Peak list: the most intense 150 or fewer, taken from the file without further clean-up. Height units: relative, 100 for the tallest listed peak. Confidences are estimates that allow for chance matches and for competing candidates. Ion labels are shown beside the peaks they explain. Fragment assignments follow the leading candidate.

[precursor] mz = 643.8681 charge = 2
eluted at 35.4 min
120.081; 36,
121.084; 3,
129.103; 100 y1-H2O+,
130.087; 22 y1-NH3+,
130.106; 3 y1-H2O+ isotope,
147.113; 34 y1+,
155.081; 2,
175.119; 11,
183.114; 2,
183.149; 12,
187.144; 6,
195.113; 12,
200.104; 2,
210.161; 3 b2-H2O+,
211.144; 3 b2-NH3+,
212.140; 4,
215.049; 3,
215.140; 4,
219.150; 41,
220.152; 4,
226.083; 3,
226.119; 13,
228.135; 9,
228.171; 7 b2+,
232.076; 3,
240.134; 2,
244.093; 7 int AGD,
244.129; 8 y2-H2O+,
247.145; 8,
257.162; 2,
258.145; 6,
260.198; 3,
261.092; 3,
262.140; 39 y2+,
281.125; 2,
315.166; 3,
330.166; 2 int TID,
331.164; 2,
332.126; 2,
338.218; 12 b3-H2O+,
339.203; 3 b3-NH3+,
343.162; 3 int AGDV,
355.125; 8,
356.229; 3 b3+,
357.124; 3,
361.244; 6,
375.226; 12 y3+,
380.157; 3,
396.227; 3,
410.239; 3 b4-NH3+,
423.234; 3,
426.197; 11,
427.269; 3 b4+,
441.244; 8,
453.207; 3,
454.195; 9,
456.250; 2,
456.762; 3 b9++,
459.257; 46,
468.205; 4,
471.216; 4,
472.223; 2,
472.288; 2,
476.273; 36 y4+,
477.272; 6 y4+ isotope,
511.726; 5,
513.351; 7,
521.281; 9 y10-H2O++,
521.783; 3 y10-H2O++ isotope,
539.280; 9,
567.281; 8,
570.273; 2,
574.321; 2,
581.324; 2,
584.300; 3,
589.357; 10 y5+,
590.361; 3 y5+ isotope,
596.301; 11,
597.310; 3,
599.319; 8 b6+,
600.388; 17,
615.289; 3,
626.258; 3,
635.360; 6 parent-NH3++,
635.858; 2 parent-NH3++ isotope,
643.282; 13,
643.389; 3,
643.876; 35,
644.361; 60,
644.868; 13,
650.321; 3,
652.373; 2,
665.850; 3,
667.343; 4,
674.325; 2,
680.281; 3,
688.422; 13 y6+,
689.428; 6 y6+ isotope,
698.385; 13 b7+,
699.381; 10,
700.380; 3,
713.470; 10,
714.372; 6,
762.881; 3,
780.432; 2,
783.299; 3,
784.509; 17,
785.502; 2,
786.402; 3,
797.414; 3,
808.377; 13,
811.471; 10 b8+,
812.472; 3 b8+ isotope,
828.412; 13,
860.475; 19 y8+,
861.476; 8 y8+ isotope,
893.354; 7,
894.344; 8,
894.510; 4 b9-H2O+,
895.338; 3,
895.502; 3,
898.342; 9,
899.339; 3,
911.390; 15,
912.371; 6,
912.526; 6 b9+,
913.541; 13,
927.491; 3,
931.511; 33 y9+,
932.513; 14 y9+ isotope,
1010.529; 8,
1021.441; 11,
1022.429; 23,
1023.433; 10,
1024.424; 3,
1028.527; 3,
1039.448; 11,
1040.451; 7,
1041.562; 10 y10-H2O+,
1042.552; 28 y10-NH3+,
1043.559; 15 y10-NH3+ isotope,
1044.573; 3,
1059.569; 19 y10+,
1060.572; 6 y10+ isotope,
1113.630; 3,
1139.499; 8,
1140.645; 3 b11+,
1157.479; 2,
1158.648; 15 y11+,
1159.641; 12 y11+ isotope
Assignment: KVQAGDVITIDK
Estimated confidence: confident, 99%
Modifications: none
Elemental formula: C56H99N15O19
From protein: RuvB-like 2 (RUVBL2, Q9Y230)
Protein positions: 186-197
Measured neutral mass: 1285.722 Da

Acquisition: The sample material stems from Homo sapiens. Note that fragmentation was by HCD.